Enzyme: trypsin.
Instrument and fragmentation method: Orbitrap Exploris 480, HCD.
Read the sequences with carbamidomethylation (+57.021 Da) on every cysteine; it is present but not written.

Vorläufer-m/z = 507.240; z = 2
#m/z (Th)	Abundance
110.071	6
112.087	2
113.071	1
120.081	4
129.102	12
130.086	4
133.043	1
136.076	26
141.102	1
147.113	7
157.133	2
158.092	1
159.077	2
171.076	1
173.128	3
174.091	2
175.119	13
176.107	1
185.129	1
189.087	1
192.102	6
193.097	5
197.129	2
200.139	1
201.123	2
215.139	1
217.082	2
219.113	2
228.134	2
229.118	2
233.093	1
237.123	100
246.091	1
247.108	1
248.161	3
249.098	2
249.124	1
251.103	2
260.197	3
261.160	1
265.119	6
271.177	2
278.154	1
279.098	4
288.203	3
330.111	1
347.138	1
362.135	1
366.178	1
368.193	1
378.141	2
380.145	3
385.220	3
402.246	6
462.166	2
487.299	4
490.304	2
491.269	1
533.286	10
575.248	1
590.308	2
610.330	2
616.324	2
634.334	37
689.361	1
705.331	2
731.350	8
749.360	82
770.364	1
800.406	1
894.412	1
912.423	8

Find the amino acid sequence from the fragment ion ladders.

Precursor (2+) at m/z 507.240: neutral mass 1012.465 Da.

y series | from C-terminus | start H2O + H+ (19.018):
y1 175.119: +156.101 = R
y2 288.203: +113.084 = L/I
y3 402.246: +114.043 = N
y4 533.286: +131.040 = M
y5 634.334: +101.048 = T
y6 749.360: +115.026 = D
y7 912.423: +163.063 = Y
MH+ - last y ion: 101.05 = T

The b-ion series, read from the N-terminus, with a start of 1.007 (one proton):
b2 265.119: +264.112 = a gap consistent with T + Y
b3 380.145: +115.026 = D

Match: TYDTMNLR, calculated mass 1012.465 Da. Telling L from I takes more than these masses.

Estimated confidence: very high, 99%
Labelled peaks: 112.087 -> immonium R-NH3 | 136.076 -> immonium Y | 158.092 -> y1-NH3 | 175.119 -> y1 | 189.087 -> internal-DT-CO | 200.139 -> internal-NL-CO | 217.082 -> internal-DT | 228.134 -> internal-NL | 233.093 -> internal-TM | 237.123 -> a2 | 246.091 -> internal-MN | 247.108 -> b2-H2O | 251.103 -> internal-YD-CO | 265.119 -> b2 | 271.177 -> y2-NH3 | 279.098 -> internal-YD | 288.203 -> y2 | 347.138 -> internal-TMN | 362.135 -> b3-H2O | 366.178 -> y6-H2O²⁺ | 380.145 -> b3 | 385.220 -> y3-NH3 | 402.246 -> y3 | 462.166 -> internal-DTMN | 533.286 -> y4 | 616.324 -> y5-H2O | 634.334 -> y5 | 731.350 -> y6-H2O | 749.360 -> y6 | 894.412 -> y7-H2O | 912.423 -> y7